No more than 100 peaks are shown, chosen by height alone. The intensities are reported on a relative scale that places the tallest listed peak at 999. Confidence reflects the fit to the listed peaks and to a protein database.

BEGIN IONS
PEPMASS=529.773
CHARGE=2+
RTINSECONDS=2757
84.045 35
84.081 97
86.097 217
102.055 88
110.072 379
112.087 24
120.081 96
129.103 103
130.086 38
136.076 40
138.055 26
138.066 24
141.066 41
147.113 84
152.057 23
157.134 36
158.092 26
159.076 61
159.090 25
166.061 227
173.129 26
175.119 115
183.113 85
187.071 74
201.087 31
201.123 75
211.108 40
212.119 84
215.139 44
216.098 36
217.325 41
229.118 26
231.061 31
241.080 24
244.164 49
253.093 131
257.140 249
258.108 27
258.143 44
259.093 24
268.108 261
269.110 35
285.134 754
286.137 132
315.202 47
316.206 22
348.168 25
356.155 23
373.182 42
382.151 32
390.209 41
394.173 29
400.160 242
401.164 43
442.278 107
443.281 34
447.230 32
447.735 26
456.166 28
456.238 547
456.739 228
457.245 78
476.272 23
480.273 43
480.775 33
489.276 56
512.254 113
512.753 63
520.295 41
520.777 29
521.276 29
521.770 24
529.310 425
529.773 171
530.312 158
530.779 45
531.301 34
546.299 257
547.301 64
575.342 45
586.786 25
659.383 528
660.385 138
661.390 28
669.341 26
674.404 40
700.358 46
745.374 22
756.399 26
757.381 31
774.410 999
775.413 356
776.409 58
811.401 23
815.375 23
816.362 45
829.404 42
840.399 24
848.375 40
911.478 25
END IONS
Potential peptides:
- FHDLGVNTR | confident, 99%
Modifications: none
Chemical formula: C46H71N15O14
Bonds covered: 7 of 8
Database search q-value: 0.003
Protein: Piwi-like protein 1 (Piwil1, Q9JMB7)
Organism: Mus musculus
Stretches of unproven order: N7-T8
Interpreted peaks: y7 = 774.410, b2 = 285.134, y8²⁺ = 456.238, y6 = 659.383, immonium H = 110.072, y7 M+1 = 775.413, y5 = 546.299, a2 = 257.140, b3 = 400.160, y8²⁺ M+1 = 456.739, immonium L/I = 86.097, precursor²⁺ = 529.773, y6 M+1 = 660.385, int. DLG = 286.137, int. HD = 253.093, y1 = 175.119, immonium F = 120.081, y8²⁺ M+2 = 457.245, int. DL-CO = 201.123, y5 M+1 = 547.301, y7 M+2 = 776.409, y4 = 489.276, a2 M+1 = 258.143, b3 M+1 = 401.164, y3-NH3 = 373.182, y3 = 390.209, int. NT = 216.098, b3-H2O = 382.151, y8-H2O²⁺ = 447.230, y7-NH3 = 757.381, y6 M+2 = 661.390, b6 = 669.341, int. DL = 229.118, y8-H2O²⁺ M+1 = 447.735, y1-NH3 = 158.092, y7-H2O = 756.399, immonium R-NH3 = 112.087

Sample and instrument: Source species: Mus musculus. Experimental condition: material: testis; treatment: immunoprecipitation with anti-SPPL2c beads; extract: 0.5% DDM lysate, on-bead tryptic digest. The digesting enzyme was trypsin. The instrument used was Q Exactive HF.